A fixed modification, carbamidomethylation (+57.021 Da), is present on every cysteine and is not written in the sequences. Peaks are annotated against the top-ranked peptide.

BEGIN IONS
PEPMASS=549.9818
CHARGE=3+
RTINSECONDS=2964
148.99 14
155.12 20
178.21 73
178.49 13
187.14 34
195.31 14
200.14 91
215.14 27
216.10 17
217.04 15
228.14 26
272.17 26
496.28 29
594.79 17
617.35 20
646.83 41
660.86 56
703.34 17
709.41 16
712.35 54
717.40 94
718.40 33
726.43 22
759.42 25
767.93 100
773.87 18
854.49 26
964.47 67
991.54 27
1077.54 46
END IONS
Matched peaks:
| m/z | ion |
|---|---|
| 187.14 | a2 |
| 200.14 | internal VQ-CO |
| 215.14 | b2 |
| 228.14 | internal VQ |
| 272.17 | y2 |
| 496.28 | y8^2 |
| 617.35 | y9^2 |
| 660.86 | y10^2 |
| 709.41 | y6-NH3 |
| 717.40 | y11^2 |
| 726.43 | y6 |
| 759.42 | y12-NH3^2 |
| 767.93 | y12^2 |
| 854.49 | y7 |
| 991.54 | y8 |
Best hit: ITLSK(gg)HQNVQLPR - 99%
Chemical formula: C71H122N24O21
Calculated monoisotopic mass: 1646.9216 Da
Explained intensity: 58%
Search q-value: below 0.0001
Protein: Polypyrimidine tract-binding protein 1 (PTBP1, P26599)
Residues: 432-444
Organism: Homo sapiens
Measured neutral mass: 1646.924 Da
Stretches of unproven order: N8-L11, P12-R13

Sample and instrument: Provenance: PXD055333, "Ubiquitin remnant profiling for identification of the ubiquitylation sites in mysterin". The sample was taken from Homo sapiens. Conditions of this sample: strain: HEK293T; material: cells; extract: K-ε-GG ubiquitin remnant peptide enrichment. Digestion enzyme: trypsin. How were the spectra acquired? On Orbitrap Fusion Lumos, using HCD.